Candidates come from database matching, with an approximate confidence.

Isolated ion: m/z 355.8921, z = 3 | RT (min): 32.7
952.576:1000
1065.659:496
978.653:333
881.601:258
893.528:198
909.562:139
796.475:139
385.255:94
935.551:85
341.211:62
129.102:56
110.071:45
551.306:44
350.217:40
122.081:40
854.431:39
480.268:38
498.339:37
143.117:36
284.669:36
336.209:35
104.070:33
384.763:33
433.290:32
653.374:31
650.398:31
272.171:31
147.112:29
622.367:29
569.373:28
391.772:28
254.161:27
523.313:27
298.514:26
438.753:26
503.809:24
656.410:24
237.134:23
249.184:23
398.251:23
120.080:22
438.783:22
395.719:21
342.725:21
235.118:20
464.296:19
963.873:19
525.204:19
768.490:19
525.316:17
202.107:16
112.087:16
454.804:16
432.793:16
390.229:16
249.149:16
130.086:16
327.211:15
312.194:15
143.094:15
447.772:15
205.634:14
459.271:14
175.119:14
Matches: {"RPRSALPRL": 0.99}
Formula: C46H84N18O11
Calculated monoisotopic mass: 1064.6567 Da
Error: -2.1 ppm
Backbone bonds with an ion: 6 of 8
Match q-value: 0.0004
Protein match: Frizzled-2 (FZD2, Q14332)
Position in protein: 2-10
Organism: Homo sapiens
Neutral mass: 1064.654 Da
Order not fixed by the main ion series: P7-L9
What each peak is:
mz,ion
1065.659,p
909.562,y8
385.255,y3
341.211,b6(2+)
551.306,b5-17
350.217,p-17(3+)
480.268,b4-17
498.339,y4
284.669,b5(2+)
569.373,y5
254.161,b2
656.410,y6
237.134,b2-17
112.087,imm. R-17
249.149,b4(2+)
205.634,b3(2+)
459.271,b8-17(2+)

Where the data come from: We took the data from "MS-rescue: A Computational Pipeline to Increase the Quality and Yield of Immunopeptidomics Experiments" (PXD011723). The sample was sourced from Homo sapiens. The peptides were not produced by a protease digestion step. The measurements were made on Orbitrap Fusion Lumos.